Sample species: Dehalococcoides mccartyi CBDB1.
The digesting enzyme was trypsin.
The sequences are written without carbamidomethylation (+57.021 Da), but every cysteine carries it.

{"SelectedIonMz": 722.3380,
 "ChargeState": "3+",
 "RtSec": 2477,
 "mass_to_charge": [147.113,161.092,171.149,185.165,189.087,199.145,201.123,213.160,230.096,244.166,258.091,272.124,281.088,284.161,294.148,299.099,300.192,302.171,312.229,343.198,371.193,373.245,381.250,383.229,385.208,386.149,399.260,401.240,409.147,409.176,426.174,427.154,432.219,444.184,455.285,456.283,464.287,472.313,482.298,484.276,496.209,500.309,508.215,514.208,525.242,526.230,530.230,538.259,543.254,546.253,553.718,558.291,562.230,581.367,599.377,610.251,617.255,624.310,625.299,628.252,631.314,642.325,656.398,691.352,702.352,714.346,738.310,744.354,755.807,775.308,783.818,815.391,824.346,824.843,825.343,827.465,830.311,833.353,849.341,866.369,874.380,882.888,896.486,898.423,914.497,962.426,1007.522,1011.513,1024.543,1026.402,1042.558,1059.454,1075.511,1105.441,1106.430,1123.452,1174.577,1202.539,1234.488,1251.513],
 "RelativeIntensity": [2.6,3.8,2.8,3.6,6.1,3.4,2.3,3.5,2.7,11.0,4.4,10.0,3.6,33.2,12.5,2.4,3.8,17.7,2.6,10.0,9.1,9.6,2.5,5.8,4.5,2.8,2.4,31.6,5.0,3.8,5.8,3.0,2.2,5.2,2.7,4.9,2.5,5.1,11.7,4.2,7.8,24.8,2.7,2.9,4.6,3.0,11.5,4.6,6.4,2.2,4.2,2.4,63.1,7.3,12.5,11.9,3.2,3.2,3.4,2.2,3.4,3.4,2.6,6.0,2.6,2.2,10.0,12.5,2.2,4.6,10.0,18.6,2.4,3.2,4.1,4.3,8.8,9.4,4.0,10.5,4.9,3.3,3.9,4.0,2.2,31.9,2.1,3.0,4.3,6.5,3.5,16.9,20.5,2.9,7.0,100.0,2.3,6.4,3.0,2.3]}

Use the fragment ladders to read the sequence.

The precursor ion (m/z 722.3380, charge 3+) has a neutral mass of 2163.992 Da.

y-ion series, C-terminus onward, starting at 19.018 (water plus a proton):
y1 147.113: +128.095 = K
y2 294.148: +147.035 = M(+15.99)
y3 409.176: +115.028 = D
y4 496.209: +87.033 = S
y5 610.251: +114.042 = N
y6 738.310: +128.059 = Q
y7 866.369: +128.059 = Q
y8 1026.402: +160.033 = C(+57.02)
y9 1123.452: +97.050 = P
y10 1251.513: +128.061 = Q
The gap from the last y ion to the whole peptide (MH+) is 913.49, which corresponds to a stretch of undetermined residues

b ions read from the N-terminal end; the starting point is a proton (1.007):
b2 189.087: +188.080 = possibly G + M, or S + T (order not shown)
b3 302.171: +113.084 = L/I
b4 401.240: +99.069 = V
b5 500.309: +99.069 = V
b6 599.377: +99.068 = V
b7 656.398: +57.021 = G
b9 827.465: +171.067 = possibly G + N (order not shown)
b10 914.497: +87.032 = S
b11 1042.558: +128.061 = Q

From these steps alone: <188.080>LVVVG<171.067>SQPCQQNSDM(ox)K. Leu and Ile weigh the same, so both are written L.

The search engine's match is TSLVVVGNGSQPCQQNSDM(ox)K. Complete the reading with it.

Gap 188.080 -> TS (188.080)
Gap 171.067 -> NG (171.064)
The whole peptide comes to 2163.989 Da, against 2163.992 measured.

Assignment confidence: 0.99
Peak assignments: 147.11 is y1, 294.15 is y2, 409.18 is y3, 496.21 is y4, 610.25 is y5, 738.31 is y6, 866.37 is y7, 1026.40 is y8, 1123.45 is y9, 562.23 is y9++, 1251.51 is y10, 783.82 is y14++, 833.35 is y15++, 882.89 is y16++, 189.09 is b2, 302.17 is b3, 401.24 is b4, 500.31 is b5, 599.38 is b6, 656.40 is b7, 827.47 is b9, 914.50 is b10, 1042.56 is b11, 546.25 is y5-CH4SO, 849.34 is y7-NH3, 1059.45 is y9-CH4SO, 1105.44 is y9-H2O, 1106.43 is y9-NH3, 530.23 is y9-CH4SO++, 553.72 is y9-NH3++, 1234.49 is y10-NH3, 617.26 is y10-H2O++, 775.31 is y14-NH3++, 824.35 is y15-H2O++, 824.84 is y15-NH3++, 874.38 is y16-NH3++, 284.16 is b3-H2O, 383.23 is b4-H2O, 482.30 is b5-H2O, 581.37 is b6-H2O, 896.49 is b10-H2O, 1024.54 is b11-H2O, 161.09 is a2, 373.25 is a4, 472.31 is a5, 171.15 is internal-VV-CO, 185.17 is internal-LV-CO, 199.15 is internal-VV, 201.12 is internal-SL, 213.16 is internal-LV, 230.10 is internal-PC-CO, 258.09 is internal-PC, 300.19 is internal-SLV, 312.23 is internal-LVV, 386.15 is internal-QPC, 399.26 is internal-SLVV, 514.21 is internal-QPCQ, 628.25 is internal-PCQQN, 825.34 is y15-NH3++ M+1